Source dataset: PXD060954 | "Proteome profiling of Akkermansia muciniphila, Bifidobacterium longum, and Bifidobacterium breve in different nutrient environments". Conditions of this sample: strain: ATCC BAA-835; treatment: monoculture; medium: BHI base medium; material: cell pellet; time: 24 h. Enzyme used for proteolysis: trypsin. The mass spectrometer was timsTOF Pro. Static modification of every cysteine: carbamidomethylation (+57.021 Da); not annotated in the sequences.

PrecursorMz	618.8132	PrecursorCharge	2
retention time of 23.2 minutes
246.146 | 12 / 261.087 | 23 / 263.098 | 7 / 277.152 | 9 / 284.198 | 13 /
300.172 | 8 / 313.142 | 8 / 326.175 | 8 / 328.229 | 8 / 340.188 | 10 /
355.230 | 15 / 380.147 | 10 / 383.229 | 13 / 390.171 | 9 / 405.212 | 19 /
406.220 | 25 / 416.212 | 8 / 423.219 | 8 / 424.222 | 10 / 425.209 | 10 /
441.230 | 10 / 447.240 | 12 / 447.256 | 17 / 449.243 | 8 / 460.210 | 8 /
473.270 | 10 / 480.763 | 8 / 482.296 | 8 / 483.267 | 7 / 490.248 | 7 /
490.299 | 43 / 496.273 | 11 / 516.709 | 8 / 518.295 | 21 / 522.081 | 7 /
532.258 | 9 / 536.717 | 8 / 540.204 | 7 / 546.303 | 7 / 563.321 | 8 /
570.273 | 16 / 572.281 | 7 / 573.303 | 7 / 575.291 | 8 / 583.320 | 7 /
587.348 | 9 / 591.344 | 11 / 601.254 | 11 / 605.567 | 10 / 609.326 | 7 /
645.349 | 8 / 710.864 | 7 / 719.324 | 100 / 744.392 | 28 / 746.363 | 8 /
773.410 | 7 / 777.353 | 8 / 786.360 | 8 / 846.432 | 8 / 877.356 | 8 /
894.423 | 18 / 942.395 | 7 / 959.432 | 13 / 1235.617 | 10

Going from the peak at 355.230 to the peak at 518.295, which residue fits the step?
gap=163.065; residue=tyrosine (Y); residue mass=163.063

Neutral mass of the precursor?
First m/z − 1.00728, then × 2: 1235.612 Da.

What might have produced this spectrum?
LGIAYPEITEM, confident

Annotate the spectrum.
261.087 y2-18
284.198 b3
340.188 internal-PEI
355.230 b4
380.147 y3
405.212 internal-GIAY
441.230 internal-PEIT
490.299 a5
518.295 b5
570.273 internal-PEITE
719.324 y6
744.392 b7

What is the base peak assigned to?
m/z 719.324 = y6; the last 6 residues (PEITEM), charge 1+.